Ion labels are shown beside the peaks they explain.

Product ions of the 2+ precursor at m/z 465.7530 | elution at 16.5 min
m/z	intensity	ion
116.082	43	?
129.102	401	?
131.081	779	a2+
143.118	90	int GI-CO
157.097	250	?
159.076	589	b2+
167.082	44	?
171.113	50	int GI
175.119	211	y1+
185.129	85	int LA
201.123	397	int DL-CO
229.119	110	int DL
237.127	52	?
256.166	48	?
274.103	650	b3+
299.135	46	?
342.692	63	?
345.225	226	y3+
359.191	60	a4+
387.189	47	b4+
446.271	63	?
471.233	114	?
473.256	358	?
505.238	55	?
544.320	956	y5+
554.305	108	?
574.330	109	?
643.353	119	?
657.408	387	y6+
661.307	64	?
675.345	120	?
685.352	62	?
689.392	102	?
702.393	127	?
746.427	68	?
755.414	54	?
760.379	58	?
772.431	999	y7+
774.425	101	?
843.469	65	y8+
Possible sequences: {"SADLAQGIR": 0.99}
Modified residues: none
Formula: C38H67N13O14
Precursor mass error: -1.7 ppm
Share of listed intensity explained: 68%
Bond coverage: 6 of 8
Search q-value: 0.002
Source protein: Schlafen family member 5 (Slfn5, A0A096MK60)
Species: Rattus norvegicus

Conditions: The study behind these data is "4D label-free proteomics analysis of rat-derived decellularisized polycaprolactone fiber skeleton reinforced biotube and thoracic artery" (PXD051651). Sampled organism(s): Rattus norvegicus. Conditions of this sample: material: decellularized polycaprolactone fiber reinforced biotube. The proteins had been digested by trypsin. Recorded with HCD fragmentation (instrument: Orbitrap Fusion).